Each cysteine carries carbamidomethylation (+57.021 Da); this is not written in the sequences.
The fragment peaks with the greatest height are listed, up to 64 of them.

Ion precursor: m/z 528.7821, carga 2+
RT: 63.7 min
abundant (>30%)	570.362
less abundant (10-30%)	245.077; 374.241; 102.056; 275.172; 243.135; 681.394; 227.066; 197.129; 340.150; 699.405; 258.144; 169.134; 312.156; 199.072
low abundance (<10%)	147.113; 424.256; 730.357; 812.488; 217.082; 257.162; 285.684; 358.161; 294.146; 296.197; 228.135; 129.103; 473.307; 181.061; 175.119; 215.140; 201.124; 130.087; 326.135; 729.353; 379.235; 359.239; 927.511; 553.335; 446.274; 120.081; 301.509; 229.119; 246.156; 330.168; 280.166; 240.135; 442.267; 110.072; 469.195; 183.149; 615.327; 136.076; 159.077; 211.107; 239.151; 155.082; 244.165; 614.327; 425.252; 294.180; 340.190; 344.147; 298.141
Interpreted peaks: 102.056 is a1, 129.103 is y1-H2O, 130.087 is y1-NH3, 147.113 is y1, 169.134 is internal PV-CO, 197.129 is internal PV, 201.124 is internal DL-CO, 215.140 is internal LE-CO, 217.082 is a2, 227.066 is b2-H2O, 228.135 is internal VQ, 229.119 is internal DL, 243.135 is internal LE, 245.077 is b2, 257.162 is y2-H2O, 258.144 is y2-NH3, 275.172 is y2, 285.684 is y5(2+), 296.197 is internal PVV, 330.168 is a3, 340.150 is b3-H2O, 340.190 is internal LEP, 358.161 is b3, 374.241 is y3, 424.256 is internal PVVQ, 469.195 is b4-H2O, 473.307 is y4, 553.335 is y5-NH3, 570.362 is y5, 681.394 is y6-H2O, 699.405 is y6, 812.488 is y7, 927.511 is y8
Peptide call: EDLEPVVQK (99%)
Modified residues: none; Elemental formula: C46H77N11O17; Bonds covered: 8 of 8; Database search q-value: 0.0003; Observed mass: 1055.550 Da; Residues the ladder does not order: none

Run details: The sample: organism: Gallus gallus; fraction: high-pH fraction 7. Protein digestion was performed with trypsin. The peptide ions were fragmented by HCD; the mass spectrometer was Q Exactive.